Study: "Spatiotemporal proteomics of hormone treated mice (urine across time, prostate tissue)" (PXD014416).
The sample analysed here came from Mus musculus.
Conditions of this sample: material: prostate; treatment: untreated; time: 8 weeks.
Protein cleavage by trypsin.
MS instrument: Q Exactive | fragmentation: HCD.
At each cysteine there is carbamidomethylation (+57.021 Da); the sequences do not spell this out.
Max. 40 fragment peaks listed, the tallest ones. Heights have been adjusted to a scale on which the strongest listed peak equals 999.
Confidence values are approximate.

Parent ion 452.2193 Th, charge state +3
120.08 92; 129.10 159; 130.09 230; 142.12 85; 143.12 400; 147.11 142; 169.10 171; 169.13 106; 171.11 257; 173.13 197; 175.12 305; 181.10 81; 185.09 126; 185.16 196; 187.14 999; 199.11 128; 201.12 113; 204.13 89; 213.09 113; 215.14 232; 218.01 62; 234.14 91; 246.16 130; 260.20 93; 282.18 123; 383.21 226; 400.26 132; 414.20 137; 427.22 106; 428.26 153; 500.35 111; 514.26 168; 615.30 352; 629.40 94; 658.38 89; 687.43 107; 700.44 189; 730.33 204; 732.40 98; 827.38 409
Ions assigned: y1 +R = 175.12, y2 +A = 246.16, y3 +H = 383.21, y4 +M = 514.26, y5 +T = 615.30, y6 +D = 730.33, y7 +P = 827.38, y7²⁺ = 414.20, b2 +TP = 199.11, b2-H2O = 181.10, a2 = 171.11, internal-PTLD = 427.22
First choice: TPTLDPDTMHAR
Estimated probability: 99%
Calculated monoisotopic mass: 1353.6347 Da; Share of listed intensity explained: 34%; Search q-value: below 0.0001; Protein match: Tripartite motif-containing protein 14 (Trim14, Q8BVW3); Location: 266-277; Neutral mass: 1353.636 Da; Order taken from the database: T1-P2, T3-D5